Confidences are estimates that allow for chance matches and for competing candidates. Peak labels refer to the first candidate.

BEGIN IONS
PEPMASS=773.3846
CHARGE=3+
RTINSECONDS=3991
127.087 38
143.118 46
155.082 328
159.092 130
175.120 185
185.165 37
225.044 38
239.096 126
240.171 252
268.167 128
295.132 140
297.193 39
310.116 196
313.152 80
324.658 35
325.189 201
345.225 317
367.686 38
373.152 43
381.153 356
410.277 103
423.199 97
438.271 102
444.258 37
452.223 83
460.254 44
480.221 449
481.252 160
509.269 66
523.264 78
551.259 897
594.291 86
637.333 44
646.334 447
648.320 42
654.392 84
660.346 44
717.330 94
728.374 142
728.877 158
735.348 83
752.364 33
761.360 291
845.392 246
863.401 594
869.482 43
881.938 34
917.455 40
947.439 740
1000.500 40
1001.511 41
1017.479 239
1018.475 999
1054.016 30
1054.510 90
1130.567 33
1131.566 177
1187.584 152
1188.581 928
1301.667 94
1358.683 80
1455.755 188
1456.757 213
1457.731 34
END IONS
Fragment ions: 175.12 -> y1 +R, 345.23 -> y3 +AV, 460.25 -> y4 +D, 646.33 -> y5 +W, 761.36 -> y6 +D, 947.44 -> y7 +W, 1018.48 -> y8 +A, 1131.57 -> y9 +I, 1188.58 -> y10 +G, 1301.67 -> y11 +I, 1358.68 -> y12 +G, 1455.76 -> y13 +P, 728.37 -> y13 2+, 310.12 -> b3 +DGH, 381.15 -> b4 +A, 480.22 -> b5 +V, 551.26 -> b6 +A, 324.66 -> b7 2+ +P, 735.35 -> b8 +S, 863.40 -> b9 +Q, 1017.48 -> b11 +PG, 1130.57 -> b12 +I, 1187.58 -> b13 +G, 594.29 -> b13 2+, 717.33 -> b8-H2O, 845.39 -> b9-H2O, 423.20 -> b9-H2O 2+, 452.22 -> a5, 523.26 -> a6, 127.09 -> int(PG-CO), 155.08 -> int(PG), 268.17 -> int(VAP), 313.15 -> int(PSQ), 325.19 -> int(PGIG), 373.15 -> int(AWD), 438.27 -> int(PGIGI), 159.09 -> immonium W, 728.88 -> y13 2+ isotope, 1456.76 -> y13 isotope
Match: DGHAVAPSQPGIGIAWDWDAVR
Confidence: 99%
Calculated mass: 2317.1240 Da; Matched intensity: 85%; Backbone bonds with an ion: 18 of 21; Source protein: Mandelate racemase/muconate lactonizing enzyme family protein (BruAb1_0234, Q57FE3); Position in protein: 336-357; Residues the ladder does not order: D1-H3, A20-V21

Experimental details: Species sampled: Brucella abortus. Conditions of this sample: strain: 104-M; material: cells. Protein digestion was performed with trypsin. The mass spectrometer used for acquisition was Q Exactive.